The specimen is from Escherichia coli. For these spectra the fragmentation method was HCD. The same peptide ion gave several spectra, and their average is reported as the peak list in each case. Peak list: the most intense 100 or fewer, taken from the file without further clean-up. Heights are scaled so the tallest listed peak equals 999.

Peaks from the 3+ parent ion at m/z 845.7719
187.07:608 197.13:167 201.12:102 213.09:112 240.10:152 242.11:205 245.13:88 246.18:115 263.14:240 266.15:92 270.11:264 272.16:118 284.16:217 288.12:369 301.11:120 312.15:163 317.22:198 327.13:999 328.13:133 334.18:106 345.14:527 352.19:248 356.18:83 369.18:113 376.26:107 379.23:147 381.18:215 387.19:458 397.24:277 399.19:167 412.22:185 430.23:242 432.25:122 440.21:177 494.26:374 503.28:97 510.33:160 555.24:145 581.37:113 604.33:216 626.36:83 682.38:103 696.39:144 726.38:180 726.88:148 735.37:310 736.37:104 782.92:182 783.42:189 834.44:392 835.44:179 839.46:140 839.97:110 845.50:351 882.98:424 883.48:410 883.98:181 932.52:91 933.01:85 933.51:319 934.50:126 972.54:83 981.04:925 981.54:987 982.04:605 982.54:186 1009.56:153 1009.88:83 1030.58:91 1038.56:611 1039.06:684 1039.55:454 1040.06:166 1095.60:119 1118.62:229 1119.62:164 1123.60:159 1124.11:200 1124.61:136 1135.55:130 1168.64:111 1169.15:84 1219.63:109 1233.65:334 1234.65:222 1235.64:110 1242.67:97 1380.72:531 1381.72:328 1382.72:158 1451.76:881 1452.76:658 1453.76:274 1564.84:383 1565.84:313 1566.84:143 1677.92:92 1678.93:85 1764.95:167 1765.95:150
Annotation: b2 187.07, y2 246.18, b3-H2O 270.11, internal TGI 272.16, b3 288.12, y3 317.22, b4-H2O 327.13, b4-H2O M+1 328.13, b4 345.14, internal TGID 387.19, internal GIDP(+15.99) 399.19, y4 432.25, b5-H2O 440.21, y5 503.28, b6-H2O 555.24, y6 604.33, y7 735.37, y7 M+1 736.37, y8 834.44, y8 M+1 835.44, y9 933.51, y9 M+1 934.50, y11 1219.63
Best hit: DATGIDP(+15.99)VSLIAFDK(+43.01)VVMTADAVK (99%)
PTMs: oxidation on P7 and carbamylation on K15
Intensity explained: 26%
Cleavages seen: 12 of 23
Source protein: Large ribosomal subunit protein uL4 (rplD, P60723)
Protein positions: 171-194
Organism: Escherichia coli
Order taken from the database: D1-A2, I5-F13, D14-K15, V23-K24